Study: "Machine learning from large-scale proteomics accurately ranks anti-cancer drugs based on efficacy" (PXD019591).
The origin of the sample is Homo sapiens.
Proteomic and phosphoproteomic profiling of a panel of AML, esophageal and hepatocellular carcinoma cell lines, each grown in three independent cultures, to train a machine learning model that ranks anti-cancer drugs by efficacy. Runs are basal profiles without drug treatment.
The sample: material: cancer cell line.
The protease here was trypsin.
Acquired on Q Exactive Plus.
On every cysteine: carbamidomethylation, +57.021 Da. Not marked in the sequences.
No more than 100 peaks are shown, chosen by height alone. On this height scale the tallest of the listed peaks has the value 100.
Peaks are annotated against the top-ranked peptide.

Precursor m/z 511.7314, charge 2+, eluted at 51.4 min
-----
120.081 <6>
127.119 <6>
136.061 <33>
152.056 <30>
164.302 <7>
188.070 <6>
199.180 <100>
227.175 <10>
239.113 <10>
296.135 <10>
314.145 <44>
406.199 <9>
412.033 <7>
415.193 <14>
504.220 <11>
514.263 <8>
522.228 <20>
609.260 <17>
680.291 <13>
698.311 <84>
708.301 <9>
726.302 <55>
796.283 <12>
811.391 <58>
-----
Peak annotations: 314.145 y3+ +HSA, 415.193 y4+ +T, 514.263 y5+ +V, 796.283 y7+ +S(ph)D, 227.175 b2+ +IL, 296.135 y3-H2O+, 698.311 y7-H3PO4+, 811.391 y8-H3PO4+, 406.199 y8-H3PO4++, 199.180 a2+, 239.113 internal TH
Leading candidate: ILS(ph)DVTHSA (very strong, 99%)
Modifications: phosphorylation on S3
Chemical formula: C40H68N11O18P
Mass error: +0.1 ppm
Matched intensity: 62%
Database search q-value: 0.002
From protein: AP2-associated protein kinase 1 (AAK1, Q2M2I8)
Position in protein: 635-643
Measured neutral mass: 1021.448 Da
Peptide ends: one end was not made by the enzyme